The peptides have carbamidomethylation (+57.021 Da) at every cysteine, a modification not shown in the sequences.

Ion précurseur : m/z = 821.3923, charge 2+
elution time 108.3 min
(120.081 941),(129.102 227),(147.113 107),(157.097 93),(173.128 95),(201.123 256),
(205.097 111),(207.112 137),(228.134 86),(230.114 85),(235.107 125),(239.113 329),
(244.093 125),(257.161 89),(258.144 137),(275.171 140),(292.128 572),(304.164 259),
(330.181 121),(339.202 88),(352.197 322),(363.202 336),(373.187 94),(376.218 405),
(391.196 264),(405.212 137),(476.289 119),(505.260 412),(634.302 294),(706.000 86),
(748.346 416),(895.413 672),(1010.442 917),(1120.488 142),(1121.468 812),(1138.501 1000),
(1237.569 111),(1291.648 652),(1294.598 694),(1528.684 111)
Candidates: {"ISFGVQDFNEETQK": 0.99}
Modifications: none | Monoisotopic mass: 1640.7682 Da | Error: +1.1 ppm | Share of listed intensity explained: 83% | Bonds covered: 13 of 13 | Protein: Coproporphyrinogen-III oxidase (hemN, B9L8M4) | Protein positions: 164-177
What each peak is:
  120.08 imm. F
  129.10 y1-H2O
  147.11 y1
  157.10 internal GV
  173.13 a2
  201.12 b2
  205.10 internal FG
  207.11 internal SF-CO
  228.13 internal VQ
  230.11 internal TQ
  235.11 internal SF
  244.09 internal QD
  257.16 y2-H2O
  258.14 y2-NH3
  275.17 y2
  292.13 internal SFG
  304.16 internal FGV
  330.18 b3-H2O
  376.22 y3
  391.20 internal SFGV
  405.21 b4
  505.26 y4
  634.30 y5
  748.35 y6
  895.41 y7
  1010.44 y8
  1120.49 b10-NH3
  1121.47 y9-NH3
  1138.50 y9
  1237.57 y10
  1294.60 y11
  1528.68 y13

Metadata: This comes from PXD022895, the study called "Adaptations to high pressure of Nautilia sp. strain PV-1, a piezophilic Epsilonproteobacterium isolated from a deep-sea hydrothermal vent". Sample from Nautilia sp. PV-1. Sample conditions: strain: PV-1; material: cells; genome: NZ_CP026530. Digestion: trypsin. Mass spectrometer: Q Exactive HF.